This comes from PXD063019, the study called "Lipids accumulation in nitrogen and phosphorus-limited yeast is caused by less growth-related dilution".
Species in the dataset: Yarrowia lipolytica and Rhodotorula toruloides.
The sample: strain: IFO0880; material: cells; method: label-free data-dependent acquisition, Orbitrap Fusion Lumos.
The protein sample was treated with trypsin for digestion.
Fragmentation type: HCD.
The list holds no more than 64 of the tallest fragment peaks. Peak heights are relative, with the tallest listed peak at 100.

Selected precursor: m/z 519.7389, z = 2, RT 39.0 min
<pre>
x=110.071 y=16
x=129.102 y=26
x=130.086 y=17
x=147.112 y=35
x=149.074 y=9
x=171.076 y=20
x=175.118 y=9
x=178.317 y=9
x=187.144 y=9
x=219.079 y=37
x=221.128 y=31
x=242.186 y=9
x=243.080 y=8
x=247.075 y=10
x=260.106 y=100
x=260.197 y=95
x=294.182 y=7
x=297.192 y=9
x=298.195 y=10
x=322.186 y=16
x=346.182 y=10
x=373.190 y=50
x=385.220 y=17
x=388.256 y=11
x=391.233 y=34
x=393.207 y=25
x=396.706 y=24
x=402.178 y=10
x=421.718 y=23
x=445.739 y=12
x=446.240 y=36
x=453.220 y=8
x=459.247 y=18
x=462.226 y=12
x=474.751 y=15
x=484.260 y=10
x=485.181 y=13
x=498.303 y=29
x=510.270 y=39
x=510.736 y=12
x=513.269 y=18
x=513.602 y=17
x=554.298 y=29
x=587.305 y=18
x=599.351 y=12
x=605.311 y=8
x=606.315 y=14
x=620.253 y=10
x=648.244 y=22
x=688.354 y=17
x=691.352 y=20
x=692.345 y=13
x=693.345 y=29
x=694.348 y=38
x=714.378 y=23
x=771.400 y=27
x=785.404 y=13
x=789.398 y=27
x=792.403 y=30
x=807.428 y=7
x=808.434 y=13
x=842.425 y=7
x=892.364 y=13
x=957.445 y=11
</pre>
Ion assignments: y1 +K (147.112) | y2 +F (294.182) | y3 +P (391.233) | y4 +Y (554.298) | y5 +H (691.352) | y5(2+) (346.182) | y6 +T (792.403) | y6(2+) (396.706) | y7(2+) +M (462.226) | b2 +DM (247.075) | b4 +TH (485.181) | b5 +Y (648.244) | b7 +PF (892.364) | y1-H2O (129.102) | y1-NH3 (130.086) | y7-H2O(2+) (453.220) | a2 (219.079) | a5 (620.253) | precursor-H2O(2+) (510.736) | int. THY (402.178) | H immonium (110.071)
Top candidate: DMTHYPFK (high, 99%)
Modifications: none | Formula: C48H67N11O13S | Calculated mass: 1037.4641 Da | Error: -0.8 ppm | Backbone bonds with an ion: 7 of 7 | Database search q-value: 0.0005